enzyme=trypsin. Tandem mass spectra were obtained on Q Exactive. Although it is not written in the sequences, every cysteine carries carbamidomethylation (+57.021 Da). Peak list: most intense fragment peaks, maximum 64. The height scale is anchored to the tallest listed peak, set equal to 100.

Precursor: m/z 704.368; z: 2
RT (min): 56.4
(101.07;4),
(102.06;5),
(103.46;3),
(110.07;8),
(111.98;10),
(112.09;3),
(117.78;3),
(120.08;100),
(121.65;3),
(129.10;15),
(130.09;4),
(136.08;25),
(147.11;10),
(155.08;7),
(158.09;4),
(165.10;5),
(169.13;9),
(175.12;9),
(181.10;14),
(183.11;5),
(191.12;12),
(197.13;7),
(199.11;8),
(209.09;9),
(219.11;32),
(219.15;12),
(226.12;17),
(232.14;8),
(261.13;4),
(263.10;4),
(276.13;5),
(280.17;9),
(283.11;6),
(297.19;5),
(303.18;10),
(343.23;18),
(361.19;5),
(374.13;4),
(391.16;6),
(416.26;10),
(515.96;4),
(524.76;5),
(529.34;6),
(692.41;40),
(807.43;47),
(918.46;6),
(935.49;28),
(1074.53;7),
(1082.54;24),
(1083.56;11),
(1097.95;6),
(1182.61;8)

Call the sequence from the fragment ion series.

The 2+ precursor ion, m/z 704.368, has neutral mass 1406.721 Da.

y fragments, read from the C-terminus, starting with one water and one proton (19.018):
y1 175.12: +156.10 = R
y2 232.14: +57.02 = G
y3 303.18: +71.04 = A
y4 416.26: +113.08 = L/I
y5 529.34: +113.08 = L/I
y6 692.41: +163.07 = Y
y7 807.43: +115.02 = D
y8 935.49: +128.06 = Q
y9 1082.54: +147.05 = F
From: last y ion; to: whole peptide (MH+); difference: 325.19 = a gap of unknown composition

Reading, N- to C-terminus: (325.19 Da)FQDYLLAGR (unresolved stretches are given as masses). Any L could be I.

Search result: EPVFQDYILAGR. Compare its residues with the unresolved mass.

Gap 325.19 -> EPV (325.164)
The peptide's calculated mass is 1406.719 Da.

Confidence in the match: near certain
Matched peaks: 175.12 -> y1; 232.14 -> y2; 303.18 -> y3; 416.26 -> y4; 529.34 -> y5; 692.41 -> y6; 807.43 -> y7; 935.49 -> y8; 1082.54 -> y9; 158.09 -> y1-17; 918.46 -> y8-17; 209.09 -> b2-18; 102.06 -> a1; 199.11 -> a2; 169.13 -> internal PV-28; 197.13 -> internal PV; 276.13 -> internal FQ; 391.16 -> internal FQD; 101.07 -> imm(Q); 112.09 -> imm(R-17); 120.08 -> imm(F); 136.08 -> imm(Y)